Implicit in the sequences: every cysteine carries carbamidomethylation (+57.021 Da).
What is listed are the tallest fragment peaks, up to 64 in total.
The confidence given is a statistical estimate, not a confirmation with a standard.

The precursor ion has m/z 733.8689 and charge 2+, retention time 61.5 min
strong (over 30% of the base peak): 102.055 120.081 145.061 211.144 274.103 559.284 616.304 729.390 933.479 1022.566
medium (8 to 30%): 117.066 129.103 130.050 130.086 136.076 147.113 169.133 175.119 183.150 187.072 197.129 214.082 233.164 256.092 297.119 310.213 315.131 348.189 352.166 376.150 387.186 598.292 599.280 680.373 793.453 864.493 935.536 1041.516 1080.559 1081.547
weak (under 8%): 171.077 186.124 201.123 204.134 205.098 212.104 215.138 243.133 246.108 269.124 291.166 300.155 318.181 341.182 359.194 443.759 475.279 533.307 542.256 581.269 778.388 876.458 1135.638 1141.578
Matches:
#1 SGEIFGFLGPNGSGK (almost certain)
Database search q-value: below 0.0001
Ion assignments:
274.103 → b3
616.304 → y7
145.061 → b2
559.284 → y6
933.479 → y10
120.081 → imm. F
102.055 → imm. E
729.390 → y8
129.103 → y1-H2O
348.189 → y4
187.072 → internal GE
117.066 → a2
387.186 → b4
147.113 → y1
599.280 → y7-NH3
256.092 → b3-H2O
598.292 → y7-H2O
352.166 → internal FGF
130.086 → y1-NH3
876.458 → y9
300.155 → internal GEI
243.133 → internal EI
318.181 → internal IFG
204.134 → y2
246.108 → a3
269.124 → internal GPN
542.256 → y6-NH3
359.194 → a4
291.166 → y3
186.124 → y2-H2O
212.104 → internal PN
215.138 → internal EI-CO
205.098 → internal FG
Likely interfering peptide: SGSTISAALFTGLSR, charge 2, m/z 734.40; its peaks: y1 175.119, y5 533.307, y6 680.373, y7 793.453, y8 864.493, y9 935.536, y10 1022.566

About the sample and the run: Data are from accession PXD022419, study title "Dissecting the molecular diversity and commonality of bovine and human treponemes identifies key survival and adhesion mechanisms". Conditions of this sample: material: cell pellet. Cleaved with trypsin. Instrument used: Q Exactive.